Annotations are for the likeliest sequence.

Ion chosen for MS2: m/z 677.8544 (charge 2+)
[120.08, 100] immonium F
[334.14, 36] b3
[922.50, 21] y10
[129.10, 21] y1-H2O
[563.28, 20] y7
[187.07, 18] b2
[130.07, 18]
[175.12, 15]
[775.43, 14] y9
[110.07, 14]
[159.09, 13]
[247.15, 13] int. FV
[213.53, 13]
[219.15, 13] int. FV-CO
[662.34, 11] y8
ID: GEFVFLVGASGSGK - probable, 90%
Modifications: none; Intensity explained: 79%; Backbone bonds with an ion: 6 of 13; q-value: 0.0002; Neutral mass: 1353.694 Da

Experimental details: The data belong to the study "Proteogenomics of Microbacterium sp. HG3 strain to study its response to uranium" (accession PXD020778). Sample origin: Microbacterium sp. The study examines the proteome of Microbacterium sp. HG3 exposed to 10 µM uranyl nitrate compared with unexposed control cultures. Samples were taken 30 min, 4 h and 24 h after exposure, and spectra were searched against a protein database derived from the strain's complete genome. Recorded for this sample: strain: HG3. For digestion, trypsin was used. Note that the instrument was Q Exactive HF.